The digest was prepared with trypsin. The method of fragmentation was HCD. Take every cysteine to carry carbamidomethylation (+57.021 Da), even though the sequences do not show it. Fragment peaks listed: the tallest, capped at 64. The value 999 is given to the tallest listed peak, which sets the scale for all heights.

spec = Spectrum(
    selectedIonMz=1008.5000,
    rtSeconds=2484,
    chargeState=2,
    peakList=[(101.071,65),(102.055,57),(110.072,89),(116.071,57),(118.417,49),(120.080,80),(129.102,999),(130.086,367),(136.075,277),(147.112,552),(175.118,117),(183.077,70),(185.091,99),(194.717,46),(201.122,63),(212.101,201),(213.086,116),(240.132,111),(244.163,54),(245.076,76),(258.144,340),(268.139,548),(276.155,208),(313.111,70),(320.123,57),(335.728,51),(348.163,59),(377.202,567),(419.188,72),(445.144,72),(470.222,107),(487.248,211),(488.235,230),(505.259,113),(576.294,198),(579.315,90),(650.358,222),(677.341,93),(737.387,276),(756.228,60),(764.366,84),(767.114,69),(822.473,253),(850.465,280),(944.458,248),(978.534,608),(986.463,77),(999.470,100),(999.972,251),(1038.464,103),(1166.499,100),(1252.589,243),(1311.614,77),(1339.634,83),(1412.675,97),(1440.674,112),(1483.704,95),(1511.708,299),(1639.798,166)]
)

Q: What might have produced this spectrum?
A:
#1 [-17.0265]-QRPLTASLQCNSTAQTEK, 0.99

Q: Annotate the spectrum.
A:
  147.112 y1
  276.155 y2
  377.202 y3
  505.259 y4
  576.294 y5
  677.341 y6
  764.366 y7
  1038.464 y9
  1166.499 y10
  268.139 b2
  579.315 b5
  650.358 b6
  737.387 b7
  850.465 b8
  978.534 b9
  1252.589 b11
  1339.634 b12
  1440.674 b13
  1511.708 b14
  1639.798 b15
  129.102 y1-H2O
  130.086 y1-NH3
  258.144 y2-H2O
  487.248 y4-H2O
  488.235 y4-NH3
  944.458 y17-NH3(2+)
  348.163 b3-NH3
  822.473 a8
  999.470 p-H2O(2+)
  999.972 p-NH3(2+)
  201.122 int. SL
  101.071 Q immonium
  102.055 E immonium

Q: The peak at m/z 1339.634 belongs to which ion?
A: The peak at m/z 1339.634 belongs to b12, i.e. the first 12 residues (QRPLTASLQCNS), charge 1+.

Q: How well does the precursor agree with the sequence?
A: The expected m/z is 1008.4944, making the error +5.6 ppm.

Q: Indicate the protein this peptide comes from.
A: CGG triplet repeat-binding protein 1 (CGGBP1, Q9UFW8), residues 83 to 100.

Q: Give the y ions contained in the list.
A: y1, y2, y3, y4, y5, y6, y7, y9 and y10.